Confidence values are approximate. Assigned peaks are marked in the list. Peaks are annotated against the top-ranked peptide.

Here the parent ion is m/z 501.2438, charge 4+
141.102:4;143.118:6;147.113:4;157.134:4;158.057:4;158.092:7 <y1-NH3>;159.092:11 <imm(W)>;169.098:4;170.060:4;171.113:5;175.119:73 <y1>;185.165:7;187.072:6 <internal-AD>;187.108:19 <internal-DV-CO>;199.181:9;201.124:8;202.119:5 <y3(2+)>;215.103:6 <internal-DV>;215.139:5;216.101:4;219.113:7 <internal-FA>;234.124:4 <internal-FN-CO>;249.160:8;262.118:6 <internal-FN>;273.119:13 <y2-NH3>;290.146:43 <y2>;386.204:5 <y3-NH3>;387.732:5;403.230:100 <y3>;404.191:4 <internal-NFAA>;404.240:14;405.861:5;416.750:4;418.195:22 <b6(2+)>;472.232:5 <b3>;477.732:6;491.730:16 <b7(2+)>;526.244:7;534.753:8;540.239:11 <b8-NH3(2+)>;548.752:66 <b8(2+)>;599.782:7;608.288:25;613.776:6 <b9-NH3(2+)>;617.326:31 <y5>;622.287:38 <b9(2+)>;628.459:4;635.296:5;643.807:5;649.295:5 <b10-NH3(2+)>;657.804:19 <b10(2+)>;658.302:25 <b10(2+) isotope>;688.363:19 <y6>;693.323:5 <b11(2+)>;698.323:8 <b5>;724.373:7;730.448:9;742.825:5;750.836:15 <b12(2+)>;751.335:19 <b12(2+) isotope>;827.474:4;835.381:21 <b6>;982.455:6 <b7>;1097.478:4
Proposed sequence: WERPEHFNFAADVIDR
ID confidence: confident
Modifications: none
Molecular formula: C91H128N26O26
Calculated monoisotopic mass: 2000.9493 Da
Matched intensity: 76%
Backbone bonds with an ion: 12 of 15
Protein match: AMP-binding protein (MXAN_0949, Q1DDR3)

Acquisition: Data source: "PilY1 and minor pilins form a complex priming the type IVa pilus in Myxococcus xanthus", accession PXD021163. Species sampled: Myxococcus xanthus DK 1622. Cells lysed in 2% SLS at 95 °C, reduced (TCEP), alkylated (iodoacetamide), acetone precipitated, trypsin digested, C18 desalted; nanoLC C18 120 min gradient on Q Exactive Plus, data-dependent MS/MS, label-free quantification (iBAQ). Experimental condition: strain: DK1622 derivative. The enzyme used for digestion was trypsin.